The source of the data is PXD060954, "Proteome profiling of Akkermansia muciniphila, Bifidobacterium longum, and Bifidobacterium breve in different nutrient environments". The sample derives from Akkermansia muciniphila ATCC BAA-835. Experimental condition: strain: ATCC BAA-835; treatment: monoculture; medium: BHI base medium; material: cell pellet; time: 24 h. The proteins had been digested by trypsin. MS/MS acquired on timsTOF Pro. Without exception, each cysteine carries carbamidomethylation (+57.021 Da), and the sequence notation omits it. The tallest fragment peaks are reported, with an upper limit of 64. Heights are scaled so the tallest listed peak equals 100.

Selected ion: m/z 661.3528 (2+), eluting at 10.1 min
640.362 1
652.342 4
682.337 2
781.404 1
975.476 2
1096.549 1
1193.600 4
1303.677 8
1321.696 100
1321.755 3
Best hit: KPSEVVYGDVTK (prob. 90%)
Mods: none
Formula: C59H96N14O20
Theoretical neutral mass: 1320.6925 Da
Error: -1.1 ppm
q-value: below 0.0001
Protein match: DNA-directed RNA polymerase subunit beta' (rpoC, B2UQY1)
Organism: Akkermansia muciniphila
Precursor neutral mass: 1320.691 Da
Order not fixed by the main ion series: S3-V5, Y7-D9, V10-K12
Fragment assignments:
640.362 1 b6
652.342 4 prec-H2O^2
682.337 2 y6
781.404 1 y7
975.476 2 b9
1096.549 1 y10
1193.600 4 y11
1303.677 8 ?
1321.696 100 prec
1321.755 3 ?